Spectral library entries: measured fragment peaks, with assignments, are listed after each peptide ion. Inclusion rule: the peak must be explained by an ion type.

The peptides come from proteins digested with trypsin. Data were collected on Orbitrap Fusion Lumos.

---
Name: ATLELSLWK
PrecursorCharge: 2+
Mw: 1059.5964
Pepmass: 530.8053
peakList:
- x: 129.102
  y: 306
  label: "y1-18"
- x: 130.086
  y: 614
  label: "y1-17"
- x: 145.097
  y: 4577
  label: "a2"
- x: 147.113
  y: 1304
  label: "y1"
- x: 155.081
  y: 808
  label: "b2-18"
- x: 159.091
  y: 1278
  label: "W immonium"
- x: 173.092
  y: 3274
  label: "b2"
- x: 187.144
  y: 2793
  label: "internal TL-28"
- x: 197.128
  y: 756
  label: "internal TL-18"
- x: 201.123
  y: 213
  label: "internal LS"
- x: 215.138
  y: 2722
  label: "internal TL"
- x: 225.124
  y: 207
  label: "internal LE-18"
- x: 243.134
  y: 2306
  label: "internal LE"
- x: 268.165
  y: 2727
  label: "b3-18"
- x: 300.169
  y: 275
  label: "internal LW"
- x: 312.154
  y: 484
  label: "internal ELS-18"
- x: 315.181
  y: 336
  label: "y2-18"
- x: 316.162
  y: 458
  label: "y2-17"
- x: 330.165
  y: 491
  label: "internal ELS"
- x: 333.191
  y: 5102
  label: "y2"
- x: 344.182
  y: 406
  label: "internal TLE"
- x: 356.218
  y: 284
  label: "internal LEL"
- x: 397.204
  y: 191
  label: "b4-18"
- x: 443.250
  y: 824
  label: "internal LELS"
- x: 444.761
  y: 251
  label: "y7^2+"
- x: 446.276
  y: 1254
  label: "y3"
- x: 500.288
  y: 346
  label: "internal LSLW"
- x: 533.307
  y: 3825
  label: "y4"
- x: 646.390
  y: 7011
  label: "y5"
- x: 757.423
  y: 1767
  label: "y6-18"
- x: 775.433
  y: 9999
  label: "y6"
- x: 888.517
  y: 8608
  label: "y7"
- x: 989.569
  y: 437
  label: "y8"
Conf.: firm

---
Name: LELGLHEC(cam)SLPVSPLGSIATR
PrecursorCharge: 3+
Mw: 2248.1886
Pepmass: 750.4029
peakList:
- x: 102.055
  y: 492
  label: "E immonium"
- x: 110.071
  y: 385
  label: "H immonium"
- x: 157.097
  y: 1407
  label: "internal SP-28"
- x: 169.133
  y: 1867
  label: "internal PV-28"
- x: 175.119
  y: 547
  label: "y1"
- x: 183.149
  y: 1248
  label: "internal LP-28"
- x: 185.092
  y: 1263
  label: "internal SP"
- x: 197.128
  y: 913
  label: "internal PV"
- x: 211.145
  y: 509
  label: "internal LP"
- x: 215.138
  y: 646
  label: "a2"
- x: 243.134
  y: 822
  label: "b2"
- x: 266.149
  y: 645
  label: "internal PVS-18"
- x: 284.160
  y: 1664
  label: "internal PVS"
- x: 347.204
  y: 351
  label: "y3"
- x: 547.318
  y: 479
  label: "y5"
- x: 549.320
  y: 375
  label: "y11^2+"
- x: 604.341
  y: 4174
  label: "y6"
- x: 663.380
  y: 458
  label: "b6"
- x: 717.425
  y: 2253
  label: "y7"
- x: 792.427
  y: 802
  label: "b7"
- x: 814.477
  y: 9999
  label: "y8"
- x: 901.508
  y: 6825
  label: "y9"
- x: 910.461
  y: 434
  label: "y17-17^2+"
- x: 952.453
  y: 814
  label: "b8"
- x: 1000.570
  y: 1527
  label: "y10"
- x: 1021.478
  y: 1782
  label: "b9-18"
- x: 1039.491
  y: 2795
  label: "b9"
- x: 1097.634
  y: 2163
  label: "y11"
- x: 1124.578
  y: 579
  label: "a10"
- x: 1134.545
  y: 1233
  label: "b10-18"
- x: 1152.573
  y: 3452
  label: "b10"
- x: 1348.688
  y: 510
  label: "b12"
Conf.: firm

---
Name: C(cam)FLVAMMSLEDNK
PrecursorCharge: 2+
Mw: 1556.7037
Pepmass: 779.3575
peakList:
- x: 104.052
  y: 264
  label: "M immonium"
- x: 120.080
  y: 502
  label: "F immonium"
- x: 129.102
  y: 609
  label: "y1-18"
- x: 130.086
  y: 256
  label: "y1-17"
- x: 133.043
  y: 799
  label: "a1"
- x: 147.113
  y: 512
  label: "y1"
- x: 173.128
  y: 345
  label: "internal SL-28"
- x: 201.121
  y: 559
  label: "internal SL"
- x: 243.134
  y: 304
  label: "internal LE"
- x: 244.128
  y: 997
  label: "y2-17"
- x: 261.156
  y: 1972
  label: "y2"
- x: 263.085
  y: 993
  label: "internal MM"
- x: 280.111
  y: 9999
  label: "a2"
- x: 284.195
  y: 567
  label: "internal LVA"
- x: 302.153
  y: 355
  label: "internal VAM"
- x: 308.106
  y: 7597
  label: "b2"
- x: 359.118
  y: 403
  label: "internal EDN"
- x: 376.182
  y: 999
  label: "y3"
- x: 393.194
  y: 589
  label: "a3"
- x: 421.190
  y: 7309
  label: "b3"
- x: 487.218
  y: 533
  label: "y4-18"
- x: 505.224
  y: 1494
  label: "y4"
- x: 520.262
  y: 368
  label: "b4"
- x: 591.294
  y: 760
  label: "b5"
- x: 618.312
  y: 627
  label: "y5"
- x: 705.335
  y: 1662
  label: "y6"
- x: 836.385
  y: 1798
  label: "y7"
- x: 967.409
  y: 1505
  label: "y8"
- x: 1020.452
  y: 325
  label: "y9-18"
- x: 1038.451
  y: 5004
  label: "y9"
- x: 1137.525
  y: 2827
  label: "y10"
- x: 1250.613
  y: 1085
  label: "y11"
Conf.: firm

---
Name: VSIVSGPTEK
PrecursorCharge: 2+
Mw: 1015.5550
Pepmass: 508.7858
peakList:
- x: 129.102
  y: 2793
  label: "y1-18"
- x: 130.086
  y: 698
  label: "y1-17"
- x: 147.112
  y: 2248
  label: "y1"
- x: 159.113
  y: 1877
  label: "a2"
- x: 187.108
  y: 2286
  label: "b2"
- x: 282.180
  y: 3679
  label: "b3-18"
- x: 341.179
  y: 2232
  label: "internal VSGP"
- x: 474.255
  y: 967
  label: "y4"
- x: 531.279
  y: 2587
  label: "y5"
- x: 618.309
  y: 9999
  label: "y6"
- x: 699.367
  y: 777
  label: "y7-18"
- x: 717.375
  y: 8641
  label: "y7"
- x: 830.463
  y: 3708
  label: "y8"
- x: 917.493
  y: 4371
  label: "y9"
Conf.: firm

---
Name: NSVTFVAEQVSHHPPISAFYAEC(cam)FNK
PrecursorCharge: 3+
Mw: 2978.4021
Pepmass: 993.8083
peakList:
- x: 110.071
  y: 1068
  label: "H immonium"
- x: 120.080
  y: 1567
  label: "F immonium"
- x: 129.102
  y: 1074
  label: "y1-18"
- x: 147.112
  y: 531
  label: "y1"
- x: 174.087
  y: 1410
  label: "a2"
- x: 184.071
  y: 616
  label: "b2-18"
- x: 201.087
  y: 1983
  label: "internal AE"
- x: 201.123
  y: 664
  label: "internal VT"
- x: 202.081
  y: 2910
  label: "b2"
- x: 221.128
  y: 850
  label: "internal TF-28"
- x: 249.123
  y: 1121
  label: "internal TF"
- x: 261.156
  y: 1039
  label: "y2"
- x: 283.140
  y: 1778
  label: "b3-18"
- x: 301.150
  y: 3069
  label: "b3"
- x: 348.190
  y: 833
  label: "internal VTF"
- x: 384.187
  y: 1423
  label: "b4-18"
- x: 402.197
  y: 981
  label: "b4"
- x: 408.223
  y: 1049
  label: "y3"
- x: 531.260
  y: 778
  label: "b5-18"
- x: 568.254
  y: 1968
  label: "y4"
- x: 613.329
  y: 572
  label: "internal PPISAF"
- x: 697.288
  y: 2178
  label: "y5"
- x: 976.483
  y: 1304
  label: "b9"
- x: 1236.530
  y: 1307
  label: "y10"
- x: 1277.586
  y: 583
  label: "b23-18^2+"
- x: 1446.674
  y: 568
  label: "y12"
- x: 1543.718
  y: 9999
  label: "y13"
Conf.: firm

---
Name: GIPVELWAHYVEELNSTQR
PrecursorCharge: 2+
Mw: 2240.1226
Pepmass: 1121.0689
peakList:
- x: 110.071
  y: 615
  label: "H immonium"
- x: 143.118
  y: 734
  label: "a2"
- x: 159.092
  y: 593
  label: "W immonium"
- x: 169.133
  y: 2296
  label: "internal PV-28"
- x: 175.119
  y: 702
  label: "y1"
- x: 197.128
  y: 2240
  label: "internal PV"
- x: 209.103
  y: 431
  label: "internal AH"
- x: 268.166
  y: 703
  label: "b3"
- x: 273.135
  y: 264
  label: "internal HY-28"
- x: 286.150
  y: 265
  label: "y2-17"
- x: 301.129
  y: 506
  label: "internal HY"
- x: 303.178
  y: 300
  label: "y2"
- x: 326.170
  y: 5444
  label: "internal PVE"
- x: 372.168
  y: 318
  label: "internal AHY"
- x: 395.182
  y: 529
  label: "internal WAH"
- x: 404.225
  y: 283
  label: "y3"
- x: 439.254
  y: 2807
  label: "internal IPVE"
- x: 468.281
  y: 757
  label: "a5"
- x: 491.258
  y: 534
  label: "y4"
- x: 496.276
  y: 1645
  label: "b5"
- x: 500.250
  y: 307
  label: "internal ELWA"
- x: 605.297
  y: 867
  label: "y5"
- x: 609.365
  y: 559
  label: "b6"
- x: 625.333
  y: 816
  label: "internal PVELW"
- x: 696.370
  y: 1296
  label: "internal PVELWA"
- x: 718.386
  y: 1612
  label: "y6"
- x: 795.439
  y: 386
  label: "b7"
- x: 847.424
  y: 1800
  label: "y7"
- x: 866.476
  y: 425
  label: "b8"
- x: 958.465
  y: 326
  label: "y8-18"
- x: 975.535
  y: 253
  label: "a9"
- x: 976.466
  y: 2878
  label: "y8"
- x: 1003.534
  y: 611
  label: "b9"
- x: 1075.535
  y: 4863
  label: "y9"
- x: 1166.594
  y: 510
  label: "b10"
- x: 1238.600
  y: 6596
  label: "y10"
- x: 1357.634
  y: 471
  label: "y11-18"
- x: 1375.656
  y: 9999
  label: "y11"
- x: 1429.669
  y: 249
  label: "y12-17"
- x: 1446.695
  y: 6176
  label: "y12"
- x: 1632.776
  y: 4785
  label: "y13"
- x: 1745.856
  y: 921
  label: "y14"
- x: 1874.892
  y: 1268
  label: "y15"
- x: 2071.021
  y: 5995
  label: "y17"
Conf.: firm